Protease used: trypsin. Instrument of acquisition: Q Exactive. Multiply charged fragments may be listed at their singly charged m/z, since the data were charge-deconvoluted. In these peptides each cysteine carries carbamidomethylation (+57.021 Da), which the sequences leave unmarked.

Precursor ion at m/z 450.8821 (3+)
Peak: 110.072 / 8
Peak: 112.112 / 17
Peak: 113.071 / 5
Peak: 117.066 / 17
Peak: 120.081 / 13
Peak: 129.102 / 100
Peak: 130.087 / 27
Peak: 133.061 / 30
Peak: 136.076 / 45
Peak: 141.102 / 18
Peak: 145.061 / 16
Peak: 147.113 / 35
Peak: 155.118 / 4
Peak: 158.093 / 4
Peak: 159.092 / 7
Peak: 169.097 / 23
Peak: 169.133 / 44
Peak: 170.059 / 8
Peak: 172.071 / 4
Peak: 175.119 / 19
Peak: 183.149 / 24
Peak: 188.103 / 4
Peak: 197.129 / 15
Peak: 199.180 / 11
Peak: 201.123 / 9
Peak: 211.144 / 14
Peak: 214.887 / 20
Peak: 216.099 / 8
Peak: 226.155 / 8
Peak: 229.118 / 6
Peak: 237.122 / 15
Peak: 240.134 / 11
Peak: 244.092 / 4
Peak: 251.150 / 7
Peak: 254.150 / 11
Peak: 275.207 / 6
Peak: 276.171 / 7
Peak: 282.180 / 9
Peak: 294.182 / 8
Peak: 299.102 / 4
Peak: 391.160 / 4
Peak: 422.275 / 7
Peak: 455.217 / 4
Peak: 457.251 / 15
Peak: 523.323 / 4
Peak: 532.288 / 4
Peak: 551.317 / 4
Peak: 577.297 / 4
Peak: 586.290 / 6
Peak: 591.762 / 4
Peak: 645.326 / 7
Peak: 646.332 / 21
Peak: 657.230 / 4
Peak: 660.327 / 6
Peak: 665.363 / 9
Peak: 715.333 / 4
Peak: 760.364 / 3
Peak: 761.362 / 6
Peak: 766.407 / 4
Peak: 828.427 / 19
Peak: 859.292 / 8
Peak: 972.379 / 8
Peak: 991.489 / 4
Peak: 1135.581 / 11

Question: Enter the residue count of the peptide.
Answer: Length: 11 residues.

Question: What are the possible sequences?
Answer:
#1 SGNTYYNEKFK (prob. 0.99)

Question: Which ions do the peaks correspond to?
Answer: 147.113 y1, 294.182 y2, 422.275 y3, 551.317 y4, 665.363 y5, 828.427 y6, 991.489 y7, 145.061 b2, 129.102 y1-H2O, 130.087 y1-NH3, 276.171 y2-H2O, 117.066 a2, 120.081 F immonium, 136.076 Y immonium